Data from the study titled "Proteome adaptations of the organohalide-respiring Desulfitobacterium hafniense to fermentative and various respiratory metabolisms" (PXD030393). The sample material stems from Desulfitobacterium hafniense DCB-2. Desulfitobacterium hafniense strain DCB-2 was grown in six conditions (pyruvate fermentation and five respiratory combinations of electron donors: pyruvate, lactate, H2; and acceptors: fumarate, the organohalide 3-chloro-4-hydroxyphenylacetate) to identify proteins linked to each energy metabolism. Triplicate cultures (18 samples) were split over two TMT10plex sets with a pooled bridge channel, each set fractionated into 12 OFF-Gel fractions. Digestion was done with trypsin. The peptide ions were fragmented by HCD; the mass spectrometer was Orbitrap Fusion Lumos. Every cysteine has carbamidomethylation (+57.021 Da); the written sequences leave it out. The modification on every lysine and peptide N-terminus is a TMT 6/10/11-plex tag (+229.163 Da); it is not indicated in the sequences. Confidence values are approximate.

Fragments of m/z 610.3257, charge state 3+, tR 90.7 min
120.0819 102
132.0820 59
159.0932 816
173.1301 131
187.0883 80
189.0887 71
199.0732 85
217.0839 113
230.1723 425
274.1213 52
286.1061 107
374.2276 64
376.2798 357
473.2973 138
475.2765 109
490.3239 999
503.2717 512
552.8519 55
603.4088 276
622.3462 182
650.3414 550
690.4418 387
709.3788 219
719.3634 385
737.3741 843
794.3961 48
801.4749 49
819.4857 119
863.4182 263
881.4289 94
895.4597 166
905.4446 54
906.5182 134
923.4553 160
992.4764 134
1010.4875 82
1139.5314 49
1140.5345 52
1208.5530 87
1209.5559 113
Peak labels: 376.2798 y1 +K, 490.3239 y2 +N, 603.4088 y3 +L, 690.4418 y4 +S, 819.4857 y5 +E, 906.5182 y6 +S, 374.2276 b2 +GS, 503.2717 b3 +E, 650.3414 b4 +F, 737.3741 b5 +S, 923.4553 b6 +W, 1010.4875 b7 +S, 1139.5314 b8 +E, 473.2973 y2-NH3, 801.4749 y5-H2O, 719.3634 b5-H2O, 905.4446 b6-H2O, 992.4764 b7-H2O, 1208.5530 b9-H2O, 475.2765 a3, 622.3462 a4, 709.3788 a5, 895.4597 a6, 189.0887 internal SE-CO, 199.0732 internal SE-H2O, 217.0839 internal SE, 274.1213 internal SW, 120.0819 imm. F, 159.0932 imm. W, 230.1723 cleaved tag, 1140.5345 b8 13C, 1209.5559 b9-H2O 13C
Hits: {"GSEFSWSESLNK": 0.99}
Calculated monoisotopic mass: 1827.9409 Da | Share of listed intensity explained: 90% | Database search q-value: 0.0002 | Precursor neutral mass: 1827.955 Da | Stretches of unproven order: G1-S2